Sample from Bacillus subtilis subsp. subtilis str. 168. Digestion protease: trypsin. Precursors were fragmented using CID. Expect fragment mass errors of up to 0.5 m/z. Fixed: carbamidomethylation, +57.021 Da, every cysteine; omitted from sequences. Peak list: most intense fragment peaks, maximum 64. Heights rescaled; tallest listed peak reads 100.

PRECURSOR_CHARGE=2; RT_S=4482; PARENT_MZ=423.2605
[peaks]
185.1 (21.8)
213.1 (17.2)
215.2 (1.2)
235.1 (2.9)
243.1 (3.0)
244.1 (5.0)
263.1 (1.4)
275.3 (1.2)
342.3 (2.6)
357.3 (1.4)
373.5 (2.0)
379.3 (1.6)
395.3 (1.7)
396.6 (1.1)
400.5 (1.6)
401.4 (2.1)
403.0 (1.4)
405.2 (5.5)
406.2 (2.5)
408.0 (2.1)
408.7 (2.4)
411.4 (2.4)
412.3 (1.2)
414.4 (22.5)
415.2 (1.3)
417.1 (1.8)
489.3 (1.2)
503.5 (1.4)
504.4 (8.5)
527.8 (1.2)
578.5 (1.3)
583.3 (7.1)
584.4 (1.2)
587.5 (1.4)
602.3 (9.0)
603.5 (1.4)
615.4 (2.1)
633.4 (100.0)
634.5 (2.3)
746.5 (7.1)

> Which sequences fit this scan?
VIEFLPK, probability 99%

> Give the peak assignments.
y2 +PK (244.1) | y4 +FL (504.4) | y5 +E (633.4) | y6 +I (746.5) | b2 +VI (213.1) | b3 +E (342.3) | b5 +FL (602.3) | y5-H2O (615.4) | a2 (185.1) | precursor-H2O^2 (414.4) | b5+i (603.5) | y5+i (634.5)

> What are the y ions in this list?
y2, y4, y5 and y6.

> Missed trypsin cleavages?
The peptide contains none.